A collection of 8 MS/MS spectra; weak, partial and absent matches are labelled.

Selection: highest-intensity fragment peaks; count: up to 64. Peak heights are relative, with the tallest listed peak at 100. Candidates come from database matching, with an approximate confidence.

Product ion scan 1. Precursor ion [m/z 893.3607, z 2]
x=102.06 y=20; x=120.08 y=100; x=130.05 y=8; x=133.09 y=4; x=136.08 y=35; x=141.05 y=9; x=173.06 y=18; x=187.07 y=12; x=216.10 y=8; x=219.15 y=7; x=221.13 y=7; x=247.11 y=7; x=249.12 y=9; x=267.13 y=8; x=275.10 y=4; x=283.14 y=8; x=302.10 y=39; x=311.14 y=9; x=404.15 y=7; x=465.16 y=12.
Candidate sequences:
1. DGEYFVEYDGENTFT (moderate)
Matched peaks:
102.06,y_1-H2O+
120.08,imm(F)
136.08,imm(Y)
173.06,b_2+
187.07,int. GE
216.10,int. NT
249.12,y_2-H2O+
267.13,y_2+
283.14,int. YF-CO
302.10,b_3+
311.14,int. YF
465.16,b_4+

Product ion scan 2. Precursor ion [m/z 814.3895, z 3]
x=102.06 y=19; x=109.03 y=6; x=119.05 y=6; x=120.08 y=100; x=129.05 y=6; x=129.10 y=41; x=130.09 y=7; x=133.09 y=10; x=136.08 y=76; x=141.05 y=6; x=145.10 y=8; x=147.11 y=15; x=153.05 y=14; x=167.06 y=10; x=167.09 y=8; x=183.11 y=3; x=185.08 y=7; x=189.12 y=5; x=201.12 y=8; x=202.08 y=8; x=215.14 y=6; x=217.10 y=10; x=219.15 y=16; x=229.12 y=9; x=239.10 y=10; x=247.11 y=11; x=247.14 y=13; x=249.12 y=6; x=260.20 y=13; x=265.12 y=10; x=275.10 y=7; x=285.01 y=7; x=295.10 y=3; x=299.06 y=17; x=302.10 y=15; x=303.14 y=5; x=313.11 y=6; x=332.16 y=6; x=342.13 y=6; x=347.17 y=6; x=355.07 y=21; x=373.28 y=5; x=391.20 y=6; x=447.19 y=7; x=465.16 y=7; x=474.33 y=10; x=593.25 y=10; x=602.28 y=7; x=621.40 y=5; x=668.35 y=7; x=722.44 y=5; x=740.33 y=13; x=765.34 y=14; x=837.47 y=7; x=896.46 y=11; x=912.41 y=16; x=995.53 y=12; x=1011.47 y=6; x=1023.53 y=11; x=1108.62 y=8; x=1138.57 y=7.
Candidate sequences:
1. TAKDGEYFVEYDGEN[Deamidated]TFTILK (very high)
Formula: C111H161N23O39
Monoisotopic mass: 2440.1322 Da
Bonds covered: 13 of 20
Matched peaks:
102.06,imm(E)
120.08,imm(F)
129.10,y_1-H2O+
130.09,y_1-NH3+
136.08,imm(Y)
145.10,a_2+
147.11,y_1+
201.12,int. VE-CO
215.14,int. TI
219.15,int. FV-CO
229.12,int. VE
247.14,int. FV
249.12,int. TF
260.20,y_2+
302.10,int. DGE
373.28,y_3+
465.16,int. DGEY
474.33,y_4+
602.28,b_6+
621.40,y_5+
722.44,y_6+
765.34,b_7+
837.47,y_7+
912.41,b_8+
1011.47,b_9+
1023.53,y_9+
1138.57,y_10+

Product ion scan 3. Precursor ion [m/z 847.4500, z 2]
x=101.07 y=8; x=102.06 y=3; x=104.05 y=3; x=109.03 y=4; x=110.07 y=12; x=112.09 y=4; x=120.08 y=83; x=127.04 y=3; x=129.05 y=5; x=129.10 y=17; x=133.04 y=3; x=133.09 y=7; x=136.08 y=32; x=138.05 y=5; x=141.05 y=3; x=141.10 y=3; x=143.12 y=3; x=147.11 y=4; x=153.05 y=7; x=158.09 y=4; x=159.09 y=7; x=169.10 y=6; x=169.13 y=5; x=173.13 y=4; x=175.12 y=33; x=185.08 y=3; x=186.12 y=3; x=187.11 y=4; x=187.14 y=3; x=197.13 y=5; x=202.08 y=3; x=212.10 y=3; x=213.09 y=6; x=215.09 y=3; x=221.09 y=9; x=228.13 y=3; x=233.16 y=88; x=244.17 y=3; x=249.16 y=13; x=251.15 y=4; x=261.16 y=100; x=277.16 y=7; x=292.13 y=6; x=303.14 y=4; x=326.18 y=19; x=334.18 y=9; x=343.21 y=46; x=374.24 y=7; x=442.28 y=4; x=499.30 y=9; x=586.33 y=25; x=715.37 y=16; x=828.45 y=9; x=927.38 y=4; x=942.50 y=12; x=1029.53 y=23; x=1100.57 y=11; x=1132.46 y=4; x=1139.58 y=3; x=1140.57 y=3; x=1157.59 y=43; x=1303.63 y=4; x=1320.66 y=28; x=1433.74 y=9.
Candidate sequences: unidentified

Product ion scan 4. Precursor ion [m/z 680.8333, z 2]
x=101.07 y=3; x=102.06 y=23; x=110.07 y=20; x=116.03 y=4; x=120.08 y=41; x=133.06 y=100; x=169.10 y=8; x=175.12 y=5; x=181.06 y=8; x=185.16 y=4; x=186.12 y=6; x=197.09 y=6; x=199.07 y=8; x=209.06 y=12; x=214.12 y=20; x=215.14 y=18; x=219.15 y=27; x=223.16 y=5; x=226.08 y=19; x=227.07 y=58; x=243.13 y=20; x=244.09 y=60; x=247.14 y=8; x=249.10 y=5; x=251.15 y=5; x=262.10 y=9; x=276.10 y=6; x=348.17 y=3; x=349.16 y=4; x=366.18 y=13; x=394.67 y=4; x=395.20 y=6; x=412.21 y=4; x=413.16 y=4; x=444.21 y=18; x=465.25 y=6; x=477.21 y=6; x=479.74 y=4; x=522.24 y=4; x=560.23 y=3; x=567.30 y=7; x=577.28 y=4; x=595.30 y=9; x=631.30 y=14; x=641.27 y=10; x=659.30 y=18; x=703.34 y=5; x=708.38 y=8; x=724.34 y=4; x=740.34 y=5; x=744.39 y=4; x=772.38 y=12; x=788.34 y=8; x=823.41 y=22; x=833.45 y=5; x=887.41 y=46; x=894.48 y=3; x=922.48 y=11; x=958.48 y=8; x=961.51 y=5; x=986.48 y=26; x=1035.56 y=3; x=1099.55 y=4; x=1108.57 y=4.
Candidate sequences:
1. VFM[Oxidation]QHIDVLEN (very high)
Formula: C60H93N15O19S
Monoisotopic mass: 1359.6493 Da
Bonds covered: 9 of 10
Matched peaks:
101.07,imm(Q)
102.06,imm(E)
110.07,imm(H)
116.03,y_1-NH3+
120.08,imm(F)
133.06,y_1+
215.14,int. LE-CO
219.15,a_2+
223.16,int. HI-CO
243.13,int. LE
244.09,y_2-H2O+
247.14,b_2+
251.15,int. HI
262.10,y_2+
276.10,int. M[Oxidation]Q
366.18,int. HID
413.16,int. M[Oxidation]QH
444.21,b_7++
465.25,int. HIDV
522.24,b_4+
560.23,int. FM[Oxidation]QH
595.30,b_5-CH4SO+
631.30,y_10++
659.30,b_5+
708.38,b_6-CH4SO+
744.39,a_6+
772.38,b_6+
823.41,b_7-CH4SO+
887.41,b_7+
922.48,b_8-CH4SO+
958.48,a_8+
986.48,b_8+
1035.56,b_9-CH4SO+
1099.55,b_9+

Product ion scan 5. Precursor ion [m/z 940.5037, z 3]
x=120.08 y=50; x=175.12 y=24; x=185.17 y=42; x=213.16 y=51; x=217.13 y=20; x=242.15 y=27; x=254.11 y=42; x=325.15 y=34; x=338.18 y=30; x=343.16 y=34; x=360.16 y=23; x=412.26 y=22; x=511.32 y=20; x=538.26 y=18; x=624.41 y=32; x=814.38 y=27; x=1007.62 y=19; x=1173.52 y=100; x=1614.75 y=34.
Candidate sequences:
1. IVVAGALLQAAVVPSSAVPFDFQ[Deamidated]AEYR (high)
Formula: C131H203N31O38
Monoisotopic mass: 2818.4905 Da
Bonds covered: 10 of 26
Taxon: Rattus norvegicus
Matched peaks:
120.08,imm(F)
175.12,y_1+
185.17,a_2+
213.16,b_2+
242.15,int. LQ
325.15,y_5-H2O++
338.18,y_2+
343.16,int. PSSA
360.16,int. PFD
511.32,b_6+
538.26,y_4+
624.41,b_7+
814.38,y_6+
1007.62,b_11+
1173.52,y_9+
1614.75,y_14+

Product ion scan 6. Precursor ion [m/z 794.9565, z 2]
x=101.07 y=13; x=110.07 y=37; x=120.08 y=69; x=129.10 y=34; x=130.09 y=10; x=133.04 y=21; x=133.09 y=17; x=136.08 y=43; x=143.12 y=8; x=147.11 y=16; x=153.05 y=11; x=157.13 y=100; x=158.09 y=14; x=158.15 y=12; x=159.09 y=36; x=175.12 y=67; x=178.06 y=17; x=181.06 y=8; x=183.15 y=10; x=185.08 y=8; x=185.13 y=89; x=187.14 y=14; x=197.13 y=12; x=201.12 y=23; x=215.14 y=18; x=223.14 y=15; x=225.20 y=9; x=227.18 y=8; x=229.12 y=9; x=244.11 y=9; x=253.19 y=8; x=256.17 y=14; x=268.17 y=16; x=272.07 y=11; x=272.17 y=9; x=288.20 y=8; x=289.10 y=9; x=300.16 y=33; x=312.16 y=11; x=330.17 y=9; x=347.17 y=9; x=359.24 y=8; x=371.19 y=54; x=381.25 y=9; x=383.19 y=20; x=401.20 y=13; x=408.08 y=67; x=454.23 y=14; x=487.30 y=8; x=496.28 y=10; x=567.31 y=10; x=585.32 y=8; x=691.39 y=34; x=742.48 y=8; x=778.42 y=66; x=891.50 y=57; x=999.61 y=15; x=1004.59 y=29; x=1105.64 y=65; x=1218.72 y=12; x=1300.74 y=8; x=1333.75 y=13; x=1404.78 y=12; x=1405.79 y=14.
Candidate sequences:
1. AIADITLLSGFQALR (very high)
Formula: C72H121N19O21
Monoisotopic mass: 1587.8984 Da
Bonds covered: 12 of 14
Matched peaks:
101.07,imm(Q)
120.08,imm(F)
157.13,a_2+
158.09,y_1-NH3+
175.12,y_1+
185.13,b_2+
187.14,int. IT-CO
197.13,int. IT-H2O
201.12,int. LS
215.14,int. IT
227.18,int. LL
229.12,int. DI
256.17,b_3+
288.20,y_2+
300.16,int. IAD
312.16,int. DIT-H2O
330.17,int. DIT
347.17,int. FQA
359.24,y_3+
371.19,b_4+
401.20,int. ADIT
487.30,y_4+
567.31,b_6-H2O+
585.32,b_6+
691.39,y_6+
778.42,y_7+
891.50,y_8+
1004.59,y_9+
1105.64,y_10+
1218.72,y_11+
1333.75,y_12+
1404.78,y_13+
1405.79,y_13+ iso1

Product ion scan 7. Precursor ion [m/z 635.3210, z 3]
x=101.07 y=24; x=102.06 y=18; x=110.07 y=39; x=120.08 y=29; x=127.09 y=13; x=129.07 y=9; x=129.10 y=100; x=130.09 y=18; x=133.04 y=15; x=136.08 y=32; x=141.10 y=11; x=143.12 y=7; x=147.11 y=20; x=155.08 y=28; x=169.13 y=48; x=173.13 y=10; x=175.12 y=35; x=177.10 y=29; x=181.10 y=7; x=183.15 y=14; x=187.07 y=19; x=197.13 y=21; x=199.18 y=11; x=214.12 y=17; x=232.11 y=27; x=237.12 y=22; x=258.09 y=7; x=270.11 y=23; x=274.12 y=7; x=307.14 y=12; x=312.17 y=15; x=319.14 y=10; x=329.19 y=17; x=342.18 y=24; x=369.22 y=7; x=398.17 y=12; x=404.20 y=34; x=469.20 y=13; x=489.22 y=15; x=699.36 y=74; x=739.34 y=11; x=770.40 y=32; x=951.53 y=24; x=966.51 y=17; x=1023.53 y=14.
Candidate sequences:
1. [Carbamidomethyl]-VGQPGDAGAAGPVAPLC[Carbamidomethyl]PGR (moderate)
Matched peaks:
101.07,imm(Q)
129.10,a_1+
133.04,imm(C(cam))
175.12,y_1+
214.12,b_2+
270.11,int. PGD
312.17,y_3-NH3+
329.19,y_3+
342.18,b_3+
398.17,int. QPGD
469.20,int. PGDAGA
489.22,y_4+
699.36,y_6+
739.34,b_8+
770.40,y_7+
966.51,y_9+
1023.53,y_10+

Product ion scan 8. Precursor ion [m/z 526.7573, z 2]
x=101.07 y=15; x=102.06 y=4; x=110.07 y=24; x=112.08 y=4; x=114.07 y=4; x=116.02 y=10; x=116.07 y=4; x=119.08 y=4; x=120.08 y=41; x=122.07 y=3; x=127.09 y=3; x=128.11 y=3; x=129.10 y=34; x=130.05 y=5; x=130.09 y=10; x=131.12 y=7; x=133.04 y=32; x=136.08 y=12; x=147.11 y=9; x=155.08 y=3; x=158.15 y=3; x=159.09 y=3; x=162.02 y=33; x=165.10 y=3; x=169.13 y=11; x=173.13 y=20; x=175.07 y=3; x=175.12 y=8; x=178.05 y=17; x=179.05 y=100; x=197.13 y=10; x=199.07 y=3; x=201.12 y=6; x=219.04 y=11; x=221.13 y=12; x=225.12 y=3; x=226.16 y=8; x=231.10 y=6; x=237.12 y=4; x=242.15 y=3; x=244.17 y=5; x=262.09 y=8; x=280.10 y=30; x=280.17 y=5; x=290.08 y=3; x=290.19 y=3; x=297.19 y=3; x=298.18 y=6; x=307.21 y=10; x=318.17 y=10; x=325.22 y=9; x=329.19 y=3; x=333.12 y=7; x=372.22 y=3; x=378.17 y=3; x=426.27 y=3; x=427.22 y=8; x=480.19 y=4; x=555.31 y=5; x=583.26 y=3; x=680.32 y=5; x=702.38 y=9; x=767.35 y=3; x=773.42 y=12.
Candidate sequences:
1. KPVTEFATC[Carbamidomethyl] (very high)
Formula: C46H73N11O15S
Monoisotopic mass: 1051.5008 Da
Bonds covered: 7 of 8
Matched peaks:
102.06,imm(E)
120.08,imm(F)
133.04,imm(C(cam))
179.05,y_1+
226.16,b_2+
262.09,y_2-H2O+
280.10,y_2+
280.17,int. PVT-H2O
298.18,int. PVT
307.21,b_3-H2O+
325.22,b_3+
333.12,y_3-H2O+
378.17,int. TEF
426.27,b_4+
427.22,int. PVTE
480.19,y_4-H2O+
555.31,b_5+
702.38,b_6+
773.42,b_7+

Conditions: Organism: Rattus norvegicus. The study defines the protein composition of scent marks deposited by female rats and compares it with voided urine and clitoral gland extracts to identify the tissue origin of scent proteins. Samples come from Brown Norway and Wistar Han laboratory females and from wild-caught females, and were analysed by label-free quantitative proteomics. Proteins were subjected to digestion with trypsin.